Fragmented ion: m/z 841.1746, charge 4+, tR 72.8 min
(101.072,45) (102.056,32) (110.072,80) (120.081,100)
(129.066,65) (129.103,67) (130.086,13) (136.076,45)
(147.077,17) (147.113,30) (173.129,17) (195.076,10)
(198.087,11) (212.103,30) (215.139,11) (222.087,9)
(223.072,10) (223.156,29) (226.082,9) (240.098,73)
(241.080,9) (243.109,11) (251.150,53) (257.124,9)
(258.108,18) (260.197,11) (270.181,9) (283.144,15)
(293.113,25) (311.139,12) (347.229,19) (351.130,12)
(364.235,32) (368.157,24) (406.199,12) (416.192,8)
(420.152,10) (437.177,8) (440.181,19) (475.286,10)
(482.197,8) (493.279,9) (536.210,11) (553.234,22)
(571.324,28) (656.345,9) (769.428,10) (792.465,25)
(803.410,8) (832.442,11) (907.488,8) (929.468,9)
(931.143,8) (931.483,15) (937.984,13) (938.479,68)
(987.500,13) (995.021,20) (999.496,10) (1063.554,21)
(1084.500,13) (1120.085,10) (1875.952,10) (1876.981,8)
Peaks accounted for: 101.072 (Imm-Q); 102.056 (a1); 110.072 (Imm-H); 120.081 (Imm-F); 129.103 (y1-H2O); 130.086 (y1-NH3); 136.076 (Imm-Y); 147.113 (y1); 215.139 (int(LT)); 223.156 (int(LH-CO)); 240.098 (b2-H2O); 241.080 (b2-NH3); 243.109 (int(QN)); 251.150 (int(LH)); 257.124 (int(QQ)); 258.108 (b2); 260.197 (y2); 283.144 (int(FY-CO)); 293.113 (int(YE)); 311.139 (int(FY)); 347.229 (y3); 364.235 (int(ILH)); 368.157 (b3-H2O); 406.199 (int(YEI)); 440.181 (int(FYE)); 475.286 (y4); 482.197 (b4-H2O); 493.279 (int(EILH)); 553.234 (b5-H2O); 792.465 (y7); 832.442 (y14++); 907.488 (y8); 929.468 (y16-H2O++); 931.143 (y23+++); 931.483 (y23+++ isotope); 938.479 (y16++); 995.021 (y17++); 1063.554 (y18++); 1120.085 (y19++); 1875.952 (y16)
Leading candidate: EQQNAFYEILHLPN(deam)LTEEQRN(deam)GFIQSLK
Posterior probability: 85%
Mods: deamidation on N14 and deamidation on N21
Molecular formula: C150H229N39O49
Theoretical neutral mass: 3360.6626 Da
Mass error: +2.0 ppm
From protein: Immunoglobulin G-binding protein A (spa, P38507)
Location: 277-304
Protein's organism: Staphylococcus aureus
Order not fixed by the main ion series: E1-Q2, Q3-A5, F6-I9, P13-N14, L15-R20, G22-I24

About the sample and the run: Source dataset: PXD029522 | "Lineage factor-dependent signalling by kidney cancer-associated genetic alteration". Taxonomy: Homo sapiens. Sample conditions: material: cells; health: clear cell renal cell carcinoma; treatment: rabbit IgG control pull-down. Enzyme used for proteolysis: trypsin. For these measurements the instrument was Q Exactive and fragmentation was done by HCD.